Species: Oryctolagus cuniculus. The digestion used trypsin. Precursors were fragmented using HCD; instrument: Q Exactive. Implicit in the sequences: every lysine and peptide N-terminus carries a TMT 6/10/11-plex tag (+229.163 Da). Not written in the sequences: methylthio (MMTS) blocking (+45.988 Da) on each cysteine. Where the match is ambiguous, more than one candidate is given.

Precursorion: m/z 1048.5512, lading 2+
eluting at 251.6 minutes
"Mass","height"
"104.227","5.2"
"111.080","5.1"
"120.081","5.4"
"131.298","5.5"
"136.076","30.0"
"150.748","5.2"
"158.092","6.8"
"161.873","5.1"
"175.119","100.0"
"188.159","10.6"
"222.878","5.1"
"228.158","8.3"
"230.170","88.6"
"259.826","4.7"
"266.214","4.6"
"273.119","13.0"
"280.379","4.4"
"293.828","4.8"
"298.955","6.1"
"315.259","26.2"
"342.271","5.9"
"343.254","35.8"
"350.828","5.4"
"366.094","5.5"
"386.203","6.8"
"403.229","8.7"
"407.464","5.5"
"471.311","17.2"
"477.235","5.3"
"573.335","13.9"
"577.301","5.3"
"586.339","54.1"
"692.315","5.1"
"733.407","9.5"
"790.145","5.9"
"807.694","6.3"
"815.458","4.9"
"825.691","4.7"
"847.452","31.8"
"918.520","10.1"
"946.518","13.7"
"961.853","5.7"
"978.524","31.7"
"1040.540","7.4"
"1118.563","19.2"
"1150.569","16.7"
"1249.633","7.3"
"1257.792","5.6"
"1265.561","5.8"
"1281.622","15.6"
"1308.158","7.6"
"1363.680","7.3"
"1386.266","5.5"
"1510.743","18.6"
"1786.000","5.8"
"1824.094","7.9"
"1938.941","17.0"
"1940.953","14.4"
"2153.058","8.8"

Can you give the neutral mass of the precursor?
In daltons, 2095.088, from (m/z − 1.00728) × 2.

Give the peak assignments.
175.119 y1 +R
403.229 y3 +LD
573.335 y5 +AV
815.458 y7 +IE
978.524 y8 +Y
1150.569 y10 +GD
1249.633 y11 +V
1363.680 y12 +N
1510.743 y13 +F
343.254 b1 +L
471.311 b2 +Q
586.339 b3 +D
733.407 b4 +F
847.452 b5 +N
946.518 b6 +V
1118.563 b8 +GD
1281.622 b9 +Y
158.092 y1-NH3
273.119 y2-NH3
386.203 y3-NH3
315.259 a1
918.520 a6
477.235 YIEA internal
120.081 imm(F)
136.076 imm(Y)
230.170 tag ion

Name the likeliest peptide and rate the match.
LQDFNVGDYIEAVLDR (0.99)

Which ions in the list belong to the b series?
b1, b2, b3, b4, b5, b6, b8 and b9.